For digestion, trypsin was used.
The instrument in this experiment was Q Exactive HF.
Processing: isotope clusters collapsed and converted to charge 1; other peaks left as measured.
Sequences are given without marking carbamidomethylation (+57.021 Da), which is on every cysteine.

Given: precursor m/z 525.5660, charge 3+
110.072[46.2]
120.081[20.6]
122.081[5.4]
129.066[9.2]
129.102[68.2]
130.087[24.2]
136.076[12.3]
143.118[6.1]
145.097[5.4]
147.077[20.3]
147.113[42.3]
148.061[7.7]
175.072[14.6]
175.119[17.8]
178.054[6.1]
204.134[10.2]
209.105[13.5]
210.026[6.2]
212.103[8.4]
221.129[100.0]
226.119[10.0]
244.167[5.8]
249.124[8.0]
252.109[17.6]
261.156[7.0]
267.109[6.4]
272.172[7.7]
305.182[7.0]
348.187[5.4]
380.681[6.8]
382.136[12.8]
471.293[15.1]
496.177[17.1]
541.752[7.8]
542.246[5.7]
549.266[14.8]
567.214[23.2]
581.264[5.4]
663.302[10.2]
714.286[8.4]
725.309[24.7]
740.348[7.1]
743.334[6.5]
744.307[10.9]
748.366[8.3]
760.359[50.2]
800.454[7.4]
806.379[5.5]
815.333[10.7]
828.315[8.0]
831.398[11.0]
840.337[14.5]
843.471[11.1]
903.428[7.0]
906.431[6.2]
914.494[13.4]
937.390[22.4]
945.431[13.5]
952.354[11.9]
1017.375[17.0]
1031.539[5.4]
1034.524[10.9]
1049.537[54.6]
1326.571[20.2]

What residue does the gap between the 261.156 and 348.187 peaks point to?
For a gap of 87.031, the match is serine (S), with residue mass 87.032.

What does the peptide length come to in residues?
14 residues long.

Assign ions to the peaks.
- 110.07: imm. H
- 120.08: imm. F
- 129.10: y1-H2O
- 130.09: y1-NH3
- 147.11: y1
- 212.10: int PN
- 221.13: a2
- 249.12: b2
- 252.11: int HN
- 261.16: y2
- 267.11: int EH
- 348.19: y3
- 380.68: y7^2
- 382.14: int DEH
- 496.18: int DEHN
- 541.75: y10^2
- 549.27: y5
- 663.30: y6
- 743.33: y7-NH3
- 760.36: y7
- 815.33: b7
- 831.40: y8
- 945.43: y9
- 1326.57: y12

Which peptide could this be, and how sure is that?
1. TFDEHNAPNSNSNK 0.99

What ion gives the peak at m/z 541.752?
Identity of m/z 541.752: y10^2 - the last 10 residues (HNAPNSNSNK), charge 2+.

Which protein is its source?
Protein phosphatase PP2A regulatory subunit B (CDC55, Q00362, Saccharomyces cerevisiae), residues 392 to 405.

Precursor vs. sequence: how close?
Calculation gives m/z 525.5658, hence an error of +0.3 ppm.